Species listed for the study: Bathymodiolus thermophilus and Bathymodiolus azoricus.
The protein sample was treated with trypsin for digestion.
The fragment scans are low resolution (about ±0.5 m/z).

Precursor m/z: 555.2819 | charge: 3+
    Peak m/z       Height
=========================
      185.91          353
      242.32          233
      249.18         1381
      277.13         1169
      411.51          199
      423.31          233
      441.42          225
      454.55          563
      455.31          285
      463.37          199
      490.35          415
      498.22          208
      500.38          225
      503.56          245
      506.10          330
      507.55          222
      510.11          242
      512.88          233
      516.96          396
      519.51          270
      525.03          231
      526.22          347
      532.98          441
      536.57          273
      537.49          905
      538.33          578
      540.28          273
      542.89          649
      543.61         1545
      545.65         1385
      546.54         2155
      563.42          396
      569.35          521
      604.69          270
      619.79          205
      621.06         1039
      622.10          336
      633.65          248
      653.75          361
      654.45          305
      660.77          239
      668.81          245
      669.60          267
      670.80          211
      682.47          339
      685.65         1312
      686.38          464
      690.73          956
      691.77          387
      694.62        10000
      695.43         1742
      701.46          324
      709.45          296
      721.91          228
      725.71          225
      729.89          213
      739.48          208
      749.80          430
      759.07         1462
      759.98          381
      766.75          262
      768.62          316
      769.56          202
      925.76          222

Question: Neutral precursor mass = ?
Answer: It is 1662.824 Da, since (m/z − 1.00728) × 3 gives that value.

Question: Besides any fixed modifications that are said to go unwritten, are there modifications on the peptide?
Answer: None.

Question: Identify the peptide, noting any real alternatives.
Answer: FEFDTVDKIDVAHK
Match probability: 99%

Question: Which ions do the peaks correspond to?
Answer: 249.18 -> a2; 277.13 -> b2; 512.88 -> y9^2+; 563.42 -> y10^2+; 569.35 -> y5; 621.06 -> y11^2+; 685.65 -> y12-H2O^2+; 690.73 -> b12^2+; 694.62 -> y12^2+; 739.48 -> b6; 759.07 -> y13^2+

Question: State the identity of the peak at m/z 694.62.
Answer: Peak m/z 694.62 -> y12^2+: the last 12 residues (FDTVDKIDVAHK), charge 2+.

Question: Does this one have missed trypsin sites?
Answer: Missed cleavage count: 1; located after K8.